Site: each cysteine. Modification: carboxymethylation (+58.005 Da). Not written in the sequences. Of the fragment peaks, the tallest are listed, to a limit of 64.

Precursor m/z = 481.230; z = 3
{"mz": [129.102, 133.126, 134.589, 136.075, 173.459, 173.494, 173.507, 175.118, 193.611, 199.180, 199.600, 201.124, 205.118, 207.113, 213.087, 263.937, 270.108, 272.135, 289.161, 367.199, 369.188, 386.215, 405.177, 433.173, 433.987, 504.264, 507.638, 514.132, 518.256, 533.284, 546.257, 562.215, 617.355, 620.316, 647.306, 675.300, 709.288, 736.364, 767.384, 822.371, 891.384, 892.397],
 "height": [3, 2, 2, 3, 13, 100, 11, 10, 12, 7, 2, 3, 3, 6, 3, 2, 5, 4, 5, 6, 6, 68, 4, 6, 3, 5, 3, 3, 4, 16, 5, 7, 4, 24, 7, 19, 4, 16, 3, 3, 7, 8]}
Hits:
- LPDGYEFSFPNR: 99%
Modified residues: none
Molecular formula: C67H92N16O20
Calculated monoisotopic mass: 1440.6674 Da
Matched intensity: 50%
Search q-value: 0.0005
Precursor neutral mass: 1440.668 Da
Peaks accounted for: 175.118 y1; 289.161 y2; 386.215 y3; 193.611 y3^2+; 533.284 y4; 620.316 y5; 767.384 y6; 546.257 b5; 675.300 b6; 822.371 b7; 272.135 y2-NH3; 369.188 y3-NH3; 891.384 b8-H2O; 647.306 a6; 213.087 int PD; 270.108 int PDG; 433.173 int PDGY; 562.215 int PDGYE; 709.288 int PDGYEF; 136.075 imm. Y

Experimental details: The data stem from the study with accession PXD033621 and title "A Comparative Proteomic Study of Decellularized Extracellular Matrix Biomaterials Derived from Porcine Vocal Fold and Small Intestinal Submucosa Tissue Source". Material from Sus scrofa was analysed. Conditions of this sample: material: small intestinal submucosa; treatment: decellularized (commercial). The proteins had been digested by trypsin. The mass spectrometer was Orbitrap Fusion.